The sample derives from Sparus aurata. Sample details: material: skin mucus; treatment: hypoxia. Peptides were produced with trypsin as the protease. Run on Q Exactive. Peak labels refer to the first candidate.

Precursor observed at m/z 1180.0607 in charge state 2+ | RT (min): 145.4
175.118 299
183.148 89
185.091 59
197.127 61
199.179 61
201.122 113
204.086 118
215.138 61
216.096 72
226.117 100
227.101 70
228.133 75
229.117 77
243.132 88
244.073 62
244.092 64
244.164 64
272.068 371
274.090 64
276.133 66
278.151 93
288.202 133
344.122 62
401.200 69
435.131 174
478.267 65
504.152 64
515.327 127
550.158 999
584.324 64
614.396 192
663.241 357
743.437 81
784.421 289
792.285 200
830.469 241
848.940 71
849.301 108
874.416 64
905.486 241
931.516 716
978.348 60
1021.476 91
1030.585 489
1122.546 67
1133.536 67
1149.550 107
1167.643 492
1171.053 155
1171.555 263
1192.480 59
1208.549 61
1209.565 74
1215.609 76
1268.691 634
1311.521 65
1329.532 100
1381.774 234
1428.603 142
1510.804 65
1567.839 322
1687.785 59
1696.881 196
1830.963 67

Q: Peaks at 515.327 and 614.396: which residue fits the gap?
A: Observed difference: 99.069. Matching residue: valine (V). Residue mass: 99.068.

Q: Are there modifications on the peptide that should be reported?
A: Yes. Modification list: cyclisation to pyroglutamate on the N-terminus and carbamidomethylation on C2.

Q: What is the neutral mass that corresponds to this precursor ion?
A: In daltons, 2358.107, from (m/z − 1.00728) × 2.

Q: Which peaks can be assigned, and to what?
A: 550.158 -> b4, 931.516 -> y8, 1268.691 -> y11, 1167.643 -> y10, 1030.585 -> y9, 272.068 -> b2, 663.241 -> b5, 1567.839 -> y14, 175.118 -> y1, 784.421 -> y14 2+, 1171.555 -> precursor-NH3 2+, 905.486 -> y16 2+, 830.469 -> y7, 1381.774 -> y12, 792.285 -> b6, 1696.881 -> y15, 614.396 -> y5, 435.131 -> b3, 1171.053 -> precursor-H2O 2+, 1428.603 -> b12, 288.202 -> y2, 515.327 -> y4, 201.122 -> int. VT, 849.301 -> b7, 1329.532 -> b11, 243.132 -> int. LE, 743.437 -> y6, 229.117 -> int. DL, 228.133 -> int. NI, 848.940 -> y15 2+, 401.200 -> int. GEIT, 1311.521 -> b11-H2O, 1510.804 -> y13, 584.324 -> y10 2+, 244.073 -> a2, 215.138 -> int. IT, 197.127 -> int. IT-H2O, 978.348 -> b8, 1192.480 -> b10

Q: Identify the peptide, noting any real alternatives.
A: [-17.0265]-QC[+57.0215]YDLEGEITHVTSEVNILR
Confidence in the match: almost certain, 99%

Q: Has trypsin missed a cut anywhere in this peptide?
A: No.

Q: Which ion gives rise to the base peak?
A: The identity of the m/z 550.158 peak is b4: the first 4 residues (QCYD), charge 1+.

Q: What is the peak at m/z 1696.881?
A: m/z 1696.881 represents y15, namely the last 15 residues (EGEITHVTSEVNILR), charge 1+.

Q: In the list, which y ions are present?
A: y1, y2, y4, y5, y6, y7, y8, y9, y10, y11, y12, y13, y14, y15 and y16.